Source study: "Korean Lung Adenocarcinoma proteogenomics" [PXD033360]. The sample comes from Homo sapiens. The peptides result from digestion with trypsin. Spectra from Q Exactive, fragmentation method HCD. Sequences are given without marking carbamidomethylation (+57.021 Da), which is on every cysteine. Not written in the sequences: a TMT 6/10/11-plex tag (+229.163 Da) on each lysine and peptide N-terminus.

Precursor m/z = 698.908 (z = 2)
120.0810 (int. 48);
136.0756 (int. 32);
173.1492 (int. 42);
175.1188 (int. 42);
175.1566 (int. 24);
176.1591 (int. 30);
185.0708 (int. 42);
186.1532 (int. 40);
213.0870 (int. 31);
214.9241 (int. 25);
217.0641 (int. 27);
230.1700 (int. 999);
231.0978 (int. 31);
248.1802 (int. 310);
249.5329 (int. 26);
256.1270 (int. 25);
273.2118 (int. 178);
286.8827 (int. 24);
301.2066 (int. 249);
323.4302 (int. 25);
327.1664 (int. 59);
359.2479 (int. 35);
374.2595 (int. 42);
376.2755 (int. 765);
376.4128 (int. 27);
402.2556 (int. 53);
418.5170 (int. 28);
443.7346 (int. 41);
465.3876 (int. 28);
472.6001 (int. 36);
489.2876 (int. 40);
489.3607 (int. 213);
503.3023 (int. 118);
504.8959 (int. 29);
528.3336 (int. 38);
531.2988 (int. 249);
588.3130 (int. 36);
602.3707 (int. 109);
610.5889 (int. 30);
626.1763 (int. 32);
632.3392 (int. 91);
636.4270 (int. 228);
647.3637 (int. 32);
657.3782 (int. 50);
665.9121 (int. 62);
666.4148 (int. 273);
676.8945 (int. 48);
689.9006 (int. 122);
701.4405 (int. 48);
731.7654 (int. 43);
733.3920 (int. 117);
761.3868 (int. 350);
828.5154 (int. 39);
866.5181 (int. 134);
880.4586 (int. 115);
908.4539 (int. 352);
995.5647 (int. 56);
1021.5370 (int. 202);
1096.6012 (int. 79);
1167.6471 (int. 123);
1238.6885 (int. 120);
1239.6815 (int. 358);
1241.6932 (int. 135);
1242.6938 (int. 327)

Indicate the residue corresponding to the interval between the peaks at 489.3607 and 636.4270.
The step is 147.0663; phenylalanine (F) has residue mass 147.0684 and matches it.

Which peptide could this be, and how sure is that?
ATETEFIK
Posterior probability: 0.99
Runners-up: -

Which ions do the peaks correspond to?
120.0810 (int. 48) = imm(F);
136.0756 (int. 32) = none;
173.1492 (int. 42) = none;
175.1188 (int. 42) = none;
175.1566 (int. 24) = none;
176.1591 (int. 30) = none;
185.0708 (int. 42) = none;
186.1532 (int. 40) = none;
213.0870 (int. 31) = int TE-H2O;
214.9241 (int. 25) = none;
217.0641 (int. 27) = none;
230.1700 (int. 999) = cleaved tag;
231.0978 (int. 31) = int TE;
248.1802 (int. 310) = none;
249.5329 (int. 26) = none;
256.1270 (int. 25) = none;
273.2118 (int. 178) = a1;
286.8827 (int. 24) = none;
301.2066 (int. 249) = b1;
323.4302 (int. 25) = none;
327.1664 (int. 59) = none;
359.2479 (int. 35) = y1-NH3;
374.2595 (int. 42) = a2;
376.2755 (int. 765) = y1;
376.4128 (int. 27) = none;
402.2556 (int. 53) = b2;
418.5170 (int. 28) = none;
443.7346 (int. 41) = none;
465.3876 (int. 28) = none;
472.6001 (int. 36) = none;
489.2876 (int. 40) = none;
489.3607 (int. 213) = y2;
503.3023 (int. 118) = a3;
504.8959 (int. 29) = none;
528.3336 (int. 38) = none;
531.2988 (int. 249) = b3;
588.3130 (int. 36) = none;
602.3707 (int. 109) = none;
610.5889 (int. 30) = none;
626.1763 (int. 32) = none;
632.3392 (int. 91) = b4;
636.4270 (int. 228) = y3;
647.3637 (int. 32) = none;
657.3782 (int. 50) = none;
665.9121 (int. 62) = none;
666.4148 (int. 273) = none;
676.8945 (int. 48) = none;
689.9006 (int. 122) = precursor-H2O^2;
701.4405 (int. 48) = none;
731.7654 (int. 43) = none;
733.3920 (int. 117) = a5;
761.3868 (int. 350) = b5;
828.5154 (int. 39) = none;
866.5181 (int. 134) = y5;
880.4586 (int. 115) = a6;
908.4539 (int. 352) = b6;
995.5647 (int. 56) = y6;
1021.5370 (int. 202) = b7;
1096.6012 (int. 79) = y7;
1167.6471 (int. 123) = none;
1238.6885 (int. 120) = none;
1239.6815 (int. 358) = none;
1241.6932 (int. 135) = none;
1242.6938 (int. 327) = none

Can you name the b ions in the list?
b1, b2, b3, b4, b5, b6 and b7.

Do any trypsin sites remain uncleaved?
Zero.